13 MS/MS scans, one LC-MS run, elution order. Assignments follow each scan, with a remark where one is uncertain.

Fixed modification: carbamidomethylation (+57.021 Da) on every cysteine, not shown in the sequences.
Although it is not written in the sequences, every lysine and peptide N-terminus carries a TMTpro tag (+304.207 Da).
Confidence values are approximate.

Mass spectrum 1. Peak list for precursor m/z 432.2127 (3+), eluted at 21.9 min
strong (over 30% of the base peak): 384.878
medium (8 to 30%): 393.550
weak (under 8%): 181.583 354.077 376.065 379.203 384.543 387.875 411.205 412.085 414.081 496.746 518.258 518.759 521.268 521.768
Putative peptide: NNTS[Phospho]RYR, outside chance; else NNTSRY[Phospho]R, outside chance; else NNT[Phospho]SRYR, outside chance
Too few site-determining ions to place the modification firmly.
Assigned peaks under the best match: -

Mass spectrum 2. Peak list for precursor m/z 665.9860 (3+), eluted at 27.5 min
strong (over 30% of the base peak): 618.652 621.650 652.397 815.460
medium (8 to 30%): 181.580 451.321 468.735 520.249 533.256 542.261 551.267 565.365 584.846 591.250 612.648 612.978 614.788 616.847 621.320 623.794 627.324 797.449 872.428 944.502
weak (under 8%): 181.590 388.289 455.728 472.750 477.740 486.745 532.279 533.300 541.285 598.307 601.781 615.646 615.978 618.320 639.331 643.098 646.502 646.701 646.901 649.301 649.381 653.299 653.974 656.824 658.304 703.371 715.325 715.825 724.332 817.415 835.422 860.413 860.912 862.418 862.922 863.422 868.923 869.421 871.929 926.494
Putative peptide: NNTS[Phospho]NHEYSNK, uncertain; else NNT[Phospho]SNHEYSNK, uncertain
Too few site-determining ions to place the modification firmly.
Assigned peaks under the best match:
y1: 451.321
b6-H3PO4²⁺: 477.740
y6-H2O²⁺: 532.279
b2: 533.300
y6²⁺: 541.285
b7-H3PO4²⁺: 542.261
y2: 565.365
b7²⁺: 591.250
y7²⁺: 598.307
b8-H3PO4²⁺: 623.794
y3: 652.397
b4-H3PO4: 703.371
b10-H3PO4²⁺: 724.332
y4-H2O: 797.449
y4: 815.460
b5-H3PO4: 817.415
y5-H2O: 926.494
y5: 944.502

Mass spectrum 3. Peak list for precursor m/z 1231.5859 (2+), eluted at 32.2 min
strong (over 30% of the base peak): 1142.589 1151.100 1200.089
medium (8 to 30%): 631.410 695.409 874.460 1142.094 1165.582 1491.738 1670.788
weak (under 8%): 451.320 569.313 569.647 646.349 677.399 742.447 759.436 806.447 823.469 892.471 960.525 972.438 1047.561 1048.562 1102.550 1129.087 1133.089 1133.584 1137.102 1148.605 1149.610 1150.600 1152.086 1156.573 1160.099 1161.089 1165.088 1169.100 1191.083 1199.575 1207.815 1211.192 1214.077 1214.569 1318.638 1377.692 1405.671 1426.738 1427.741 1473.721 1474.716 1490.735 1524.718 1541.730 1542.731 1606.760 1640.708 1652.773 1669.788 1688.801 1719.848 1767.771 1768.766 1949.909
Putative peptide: TGGGS[Phospho]LDNNNTSHQPM[Oxidation]K, favoured; else T[Phospho]GGGSLDNNNTSHQPM[Oxidation]K, outside chance
Too few site-determining ions to place the modification firmly.
Assigned peaks under the best match:
y1: 451.320
y3-CH4SO: 631.410
b5-H3PO4: 646.349
y3-H2O: 677.399
y3: 695.409
b6-H3PO4: 759.436
y4-NH3: 806.447
y4: 823.469
b7-H3PO4: 874.460
y5: 960.525
b7: 972.438
y6: 1047.561
y6 M+1: 1048.562
b9-H3PO4: 1102.550
y7: 1148.605
y7 M+1: 1149.610
y10-CH4SO: 1426.738
y10-CH4SO M+1: 1427.741
y10-NH3: 1473.721
y10-NH3 M+1: 1474.716
y10: 1490.735
b13-H3PO4: 1541.730
b14-H3PO4: 1669.788
b14: 1767.771

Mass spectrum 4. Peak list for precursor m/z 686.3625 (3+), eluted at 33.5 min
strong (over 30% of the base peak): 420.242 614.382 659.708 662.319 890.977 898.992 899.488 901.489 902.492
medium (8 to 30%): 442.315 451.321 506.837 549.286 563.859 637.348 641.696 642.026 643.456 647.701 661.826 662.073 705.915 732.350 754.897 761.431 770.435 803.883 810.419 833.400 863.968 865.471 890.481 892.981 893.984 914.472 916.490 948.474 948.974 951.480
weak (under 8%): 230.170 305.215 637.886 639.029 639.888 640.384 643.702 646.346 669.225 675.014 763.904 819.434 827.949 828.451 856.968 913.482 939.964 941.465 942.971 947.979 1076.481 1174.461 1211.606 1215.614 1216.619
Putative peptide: DENS[Phospho]TNEKK, probable
Assigned peaks:
cleaved tag: 305.215
b1: 420.242
y2²⁺: 442.315
y1: 451.321
y3²⁺: 506.837
b2: 549.286
y4²⁺: 563.859
y5²⁺: 614.382
y7-H3PO4²⁺: 705.915
b4-H3PO4: 732.350
y7²⁺: 754.897
y8-H3PO4²⁺: 770.435
b8²⁺: 803.883
y8-H2O²⁺: 810.419
b5-H3PO4: 833.400
b7-H3PO4: 1076.481
b7: 1174.461

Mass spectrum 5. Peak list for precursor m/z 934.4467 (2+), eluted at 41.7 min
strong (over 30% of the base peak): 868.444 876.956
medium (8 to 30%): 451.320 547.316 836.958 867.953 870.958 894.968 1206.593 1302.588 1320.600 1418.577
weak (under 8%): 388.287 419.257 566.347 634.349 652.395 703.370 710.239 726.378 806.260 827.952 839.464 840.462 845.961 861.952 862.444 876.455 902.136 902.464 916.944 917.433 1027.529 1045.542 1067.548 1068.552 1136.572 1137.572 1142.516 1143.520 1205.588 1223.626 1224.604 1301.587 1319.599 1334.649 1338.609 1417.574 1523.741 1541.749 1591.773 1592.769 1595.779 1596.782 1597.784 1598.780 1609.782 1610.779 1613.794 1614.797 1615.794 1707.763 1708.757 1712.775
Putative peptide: NQSS[Phospho]NNICDK, secure
Assigned peaks:
b1: 419.257
y1: 451.320
b2: 547.316
y2: 566.347
b3: 634.349
b4-H3PO4: 703.370
y3: 726.378
y4: 839.464
y6: 1067.548
y7-H3PO4: 1136.572
b7: 1142.516
b9-H3PO4: 1319.599
b9: 1417.574

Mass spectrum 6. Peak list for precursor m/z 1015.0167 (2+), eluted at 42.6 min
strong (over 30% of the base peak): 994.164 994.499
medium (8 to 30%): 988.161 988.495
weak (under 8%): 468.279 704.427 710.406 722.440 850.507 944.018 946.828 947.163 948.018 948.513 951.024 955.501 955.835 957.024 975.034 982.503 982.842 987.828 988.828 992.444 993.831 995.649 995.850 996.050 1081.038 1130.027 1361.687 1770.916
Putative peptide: YIENTSS[Phospho]ERNK, outside chance; else YIENTS[Phospho]SERNK, outside chance; else YIENT[Phospho]SSERNK, outside chance
Too few site-determining ions to place the modification firmly.
Assigned peaks under the best match:
b1: 468.279
y3-NH3: 704.427
b3: 710.406
y4: 850.507
b6-H2O: 994.499

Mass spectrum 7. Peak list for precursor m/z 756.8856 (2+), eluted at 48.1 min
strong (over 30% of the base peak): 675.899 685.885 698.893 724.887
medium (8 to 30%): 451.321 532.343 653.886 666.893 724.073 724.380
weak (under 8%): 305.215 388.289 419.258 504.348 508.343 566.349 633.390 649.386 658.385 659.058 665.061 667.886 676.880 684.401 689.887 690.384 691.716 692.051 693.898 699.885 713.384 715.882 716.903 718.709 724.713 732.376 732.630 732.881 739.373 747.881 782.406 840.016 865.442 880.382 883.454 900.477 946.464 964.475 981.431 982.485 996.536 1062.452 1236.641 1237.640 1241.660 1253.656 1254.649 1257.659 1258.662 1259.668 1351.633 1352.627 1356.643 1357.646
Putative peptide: NITS[Phospho]M[Oxidation]DK, probable
Assigned peaks:
cleaved tag: 305.215
b1: 419.258
y1: 451.321
a2: 504.348
b2: 532.343
y2: 566.349
b3: 633.390
y3-CH4SO: 649.386
y3: 713.384
parent-CH4SO²⁺: 724.887
parent-H2O²⁺: 747.881
y4-H3PO4: 782.406
y4: 880.382
y5-H3PO4: 883.454
b6-H3PO4: 964.475
y5: 981.431
y6-H3PO4: 996.536
b6: 1062.452

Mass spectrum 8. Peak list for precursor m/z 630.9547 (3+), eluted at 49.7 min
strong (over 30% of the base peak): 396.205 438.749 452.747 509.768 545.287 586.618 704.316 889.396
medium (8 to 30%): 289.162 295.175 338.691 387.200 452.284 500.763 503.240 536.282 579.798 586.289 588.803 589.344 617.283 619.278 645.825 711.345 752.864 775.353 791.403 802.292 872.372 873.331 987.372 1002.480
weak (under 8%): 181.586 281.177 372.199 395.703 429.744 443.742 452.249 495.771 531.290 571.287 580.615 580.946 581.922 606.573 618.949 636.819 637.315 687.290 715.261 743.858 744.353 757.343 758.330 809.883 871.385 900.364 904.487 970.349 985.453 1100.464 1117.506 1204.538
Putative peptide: FHSDINASNMT[Phospho]NR, secure
Assigned peaks:
y2: 289.162
b2²⁺: 295.175
b3²⁺: 338.691
y3-H3PO4: 372.199
b4-H2O²⁺: 387.200
b4²⁺: 396.205
b5-H2O²⁺: 443.742
b1: 452.284
b5²⁺: 452.747
b6-H2O²⁺: 500.763
y4-H3PO4: 503.240
b6²⁺: 509.768
b7-H2O²⁺: 536.282
b7²⁺: 545.287
b8-H2O²⁺: 579.798
b8²⁺: 588.803
b2: 589.344
y5-H3PO4: 617.283
b9-H2O²⁺: 636.819
b9-NH3²⁺: 637.315
b9²⁺: 645.825
y6-H3PO4: 704.316
b10²⁺: 711.345
y5: 715.261
b11-H3PO4²⁺: 752.864
y7-H3PO4: 775.353
b4: 791.403
y6: 802.292
b12-H3PO4²⁺: 809.883
y7: 873.331
y8-H3PO4: 889.396
b5: 904.487
y8-NH3: 970.349
y8: 987.372
y9-H3PO4: 1002.480
y9: 1100.464
y10-H3PO4: 1117.506
y11-H3PO4: 1204.538

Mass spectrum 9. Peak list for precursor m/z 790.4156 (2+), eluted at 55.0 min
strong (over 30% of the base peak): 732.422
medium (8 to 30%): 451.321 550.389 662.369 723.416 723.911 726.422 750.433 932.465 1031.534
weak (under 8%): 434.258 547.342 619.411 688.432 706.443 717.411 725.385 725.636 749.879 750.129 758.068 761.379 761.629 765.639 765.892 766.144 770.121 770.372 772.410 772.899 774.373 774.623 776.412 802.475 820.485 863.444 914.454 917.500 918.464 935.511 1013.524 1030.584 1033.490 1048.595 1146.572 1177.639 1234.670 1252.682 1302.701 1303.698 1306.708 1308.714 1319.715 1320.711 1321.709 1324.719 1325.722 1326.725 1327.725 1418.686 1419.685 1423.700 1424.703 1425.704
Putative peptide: ELDNSS[Phospho]VK, secure
Assigned peaks:
b1: 434.258
y1: 451.321
b2: 547.342
y2: 550.389
y3-H3PO4: 619.411
b3: 662.369
y4-H3PO4: 706.443
b4: 776.412
y5-H3PO4: 820.485
b5: 863.444
y5: 918.464
b6-H3PO4: 932.465
y6-H3PO4: 935.511
b7-H3PO4: 1031.534
y6: 1033.490
y7-H3PO4: 1048.595
y7: 1146.572

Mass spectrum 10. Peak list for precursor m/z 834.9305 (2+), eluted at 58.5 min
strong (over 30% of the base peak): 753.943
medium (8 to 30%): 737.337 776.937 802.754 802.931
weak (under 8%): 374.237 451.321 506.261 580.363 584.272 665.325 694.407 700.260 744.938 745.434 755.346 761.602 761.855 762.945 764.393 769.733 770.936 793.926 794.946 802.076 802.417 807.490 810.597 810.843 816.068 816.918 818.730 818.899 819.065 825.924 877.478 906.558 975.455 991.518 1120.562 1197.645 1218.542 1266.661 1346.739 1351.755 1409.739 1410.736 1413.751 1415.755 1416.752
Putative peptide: S[Phospho]GSM[Oxidation]VLNEK, probable
Assigned peaks:
y1: 451.321
y2: 580.363
b4-H3PO4: 665.325
y3: 694.407
b5-H3PO4: 764.393
parent-CH4SO²⁺: 802.931
y4: 807.490
parent-H2O²⁺: 825.924
b6-H3PO4: 877.478
y5: 906.558
b6: 975.455
b7-H3PO4: 991.518
b8-H3PO4: 1120.562
y8: 1197.645
b8: 1218.542

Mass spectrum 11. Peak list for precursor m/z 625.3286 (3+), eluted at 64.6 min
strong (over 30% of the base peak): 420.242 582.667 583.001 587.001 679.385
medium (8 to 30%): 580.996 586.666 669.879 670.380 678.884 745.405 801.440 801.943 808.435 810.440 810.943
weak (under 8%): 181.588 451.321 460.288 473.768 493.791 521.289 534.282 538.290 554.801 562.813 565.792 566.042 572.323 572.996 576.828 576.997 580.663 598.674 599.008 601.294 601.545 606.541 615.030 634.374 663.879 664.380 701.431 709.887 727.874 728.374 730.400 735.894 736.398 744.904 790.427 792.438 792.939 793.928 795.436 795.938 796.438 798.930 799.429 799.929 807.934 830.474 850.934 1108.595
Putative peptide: DTLSS[Phospho]REIQTAIR, uncertain; else DTLS[Phospho]SREIQTAIR, uncertain
Too few site-determining ions to place the modification firmly.
Assigned peaks under the best match:
b1: 420.242
y4: 460.288
b6-H3PO4²⁺: 473.768
y8²⁺: 493.791
b2: 521.289
b7-H3PO4²⁺: 538.290
b3: 634.374
y12-H3PO4²⁺: 678.884
y12-H3PO4²⁺ M+1: 679.385
y6: 701.431
y12²⁺: 727.874
y12²⁺ M+1: 728.374
b11-H3PO4²⁺: 744.904
b11-H3PO4²⁺ M+1: 745.405
b5-H3PO4: 790.427
b12-H3PO4²⁺: 801.440
b12-H3PO4²⁺ M+1: 801.943
y7: 830.474

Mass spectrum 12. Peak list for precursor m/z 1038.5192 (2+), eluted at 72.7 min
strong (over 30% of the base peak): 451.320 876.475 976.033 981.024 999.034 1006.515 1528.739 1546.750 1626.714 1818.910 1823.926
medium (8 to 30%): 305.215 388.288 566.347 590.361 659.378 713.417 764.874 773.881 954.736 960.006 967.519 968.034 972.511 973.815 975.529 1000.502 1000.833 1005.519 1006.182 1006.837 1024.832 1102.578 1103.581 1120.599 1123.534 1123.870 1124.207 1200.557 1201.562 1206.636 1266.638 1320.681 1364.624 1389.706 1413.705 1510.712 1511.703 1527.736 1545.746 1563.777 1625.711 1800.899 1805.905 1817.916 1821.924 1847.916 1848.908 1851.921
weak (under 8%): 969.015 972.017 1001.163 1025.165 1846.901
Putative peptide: RES[Phospho]NSIEYFDK, uncertain; else RESNS[Phospho]IEYFDK, uncertain
Too few site-determining ions to place the modification firmly.
Assigned peaks under the best match:
cleaved tag: 305.215
y1: 451.320
y2: 566.347
b2: 590.361
b3-H3PO4: 659.378
y3: 713.417
y4: 876.475
y5: 1005.519
b7-H3PO4: 1102.578
b7-H3PO4 M+1: 1103.581
b7: 1200.557
b10-H3PO4: 1527.736
b10: 1625.711

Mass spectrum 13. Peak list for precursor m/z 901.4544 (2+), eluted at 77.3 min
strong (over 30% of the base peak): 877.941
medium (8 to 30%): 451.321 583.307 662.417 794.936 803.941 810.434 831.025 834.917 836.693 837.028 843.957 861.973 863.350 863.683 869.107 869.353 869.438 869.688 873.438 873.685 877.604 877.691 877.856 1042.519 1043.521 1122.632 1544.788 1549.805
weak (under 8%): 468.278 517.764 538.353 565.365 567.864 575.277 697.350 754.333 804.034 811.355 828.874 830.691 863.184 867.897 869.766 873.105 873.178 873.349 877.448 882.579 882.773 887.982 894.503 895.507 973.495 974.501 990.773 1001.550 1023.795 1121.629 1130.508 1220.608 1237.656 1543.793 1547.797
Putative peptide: YDNLYS[Phospho]PNK, probable
Assigned peaks:
y1: 451.321
b1: 468.278
y2: 565.365
b2: 583.307
y3: 662.417
b3: 697.350
b4: 810.434
y5-H3PO4: 894.503
b5: 973.495
b6-H3PO4: 1042.519
y7-H3PO4: 1121.629

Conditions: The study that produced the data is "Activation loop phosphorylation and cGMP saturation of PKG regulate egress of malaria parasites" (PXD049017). Sample origin: Plasmodium falciparum 3D7. The study examines how stimulation loop phosphorylation (T695) and cGMP binding regulate the Plasmodium falciparum cGMP-dependent protein kinase PKG during egress. Schizonts from a PKG-GFP control line and rapamycin-treated T695A and T695E mutant lines were synchronised with compound 2, released for 15 minutes, and profiled by TMTpro 18-plex phosphoproteomics. All conditions are mixed in each run. Saponin-lysed schizonts, urea extraction, LysC/trypsin digestion, TMTpro 18-plex labelling, SMOAC (TiO2 and Fe-NTA) phosphopeptide enrichment, high-pH reversed-phase fractionation; nanoLC on 50 cm EASY-Spray column, Orbitrap DDA with HCD MS2 and SPS MS3. The sample: strain: 3D7; material: schizonts; treatment: compound 2 for 2 h then washout for 15 min; extract: phosphopeptides (SMOAC TiO2 and Fe-NTA), high pH reversed-phase fraction; tmt mix: PKG-GFP control, pkg T695A and pkg T695E lines (rapamycin treated), 3 biological x 2 technical replicates; fraction: 4. Digest: trypsin. Instrument = Orbitrap Eclipse; fragmentation = CID.